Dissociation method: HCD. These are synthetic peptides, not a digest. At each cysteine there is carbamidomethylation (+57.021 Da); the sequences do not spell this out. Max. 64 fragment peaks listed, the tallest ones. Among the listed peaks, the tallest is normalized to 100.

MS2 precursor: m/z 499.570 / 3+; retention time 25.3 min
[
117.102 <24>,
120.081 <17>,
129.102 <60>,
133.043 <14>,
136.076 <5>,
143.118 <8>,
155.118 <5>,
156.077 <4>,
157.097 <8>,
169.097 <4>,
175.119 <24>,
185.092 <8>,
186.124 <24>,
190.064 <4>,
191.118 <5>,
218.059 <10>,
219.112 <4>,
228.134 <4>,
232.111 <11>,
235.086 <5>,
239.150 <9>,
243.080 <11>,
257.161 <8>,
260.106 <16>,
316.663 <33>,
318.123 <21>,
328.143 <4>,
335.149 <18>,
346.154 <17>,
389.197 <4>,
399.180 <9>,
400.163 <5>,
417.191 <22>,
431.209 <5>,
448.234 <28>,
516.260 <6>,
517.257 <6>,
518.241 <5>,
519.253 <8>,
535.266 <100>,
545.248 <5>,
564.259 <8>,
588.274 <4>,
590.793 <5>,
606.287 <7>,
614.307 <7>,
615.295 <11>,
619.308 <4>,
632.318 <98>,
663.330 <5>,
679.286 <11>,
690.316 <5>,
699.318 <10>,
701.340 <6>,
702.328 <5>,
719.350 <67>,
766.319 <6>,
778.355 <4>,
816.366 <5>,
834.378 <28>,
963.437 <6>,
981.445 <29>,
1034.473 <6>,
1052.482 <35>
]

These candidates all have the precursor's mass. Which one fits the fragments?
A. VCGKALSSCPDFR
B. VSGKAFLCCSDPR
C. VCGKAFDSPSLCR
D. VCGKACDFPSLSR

C: VCGKAFDSPSLCR. Matched fragment ions of the b and y series: 11 for A, 2 for B, 17 for C and 8 for D.

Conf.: almost certain
Matched peaks:
y_1 +R	175.119
y_2 +C	335.149
y_3 +L	448.234
y_4 +S	535.266
y_5 +P	632.318
y_5++	316.663
y_6 +S	719.350
y_7 +D	834.378
y_8 +F	981.445
y_9 +A	1052.482
y_10++ +K	590.793
y_11++ +G	619.308
y_12++ +C	699.318
b_2 +VC	260.106
b_5 +GKA	516.260
b_6 +F	663.330
b_7 +D	778.355
y_2-NH3	318.123
y_3-NH3	431.209
y_4-H2O	517.257
y_4-NH3	518.241
y_5-H2O	614.307
y_5-NH3	615.295
y_6-H2O	701.340
y_6-NH3	702.328
y_7-H2O	816.366
y_8-H2O	963.437
y_9-H2O	1034.473
y_12-H2O++	690.316
a_2	232.111
SP-CO internal	157.097
SP internal	185.092
GK internal	186.124
CG-CO internal	190.064
AF-CO internal	191.118
CG internal	218.059
AF internal	219.112
GKA internal	257.161
CGK internal	346.154
CGKA internal	417.191
Imm-F	120.081
Imm-C(cam)	133.043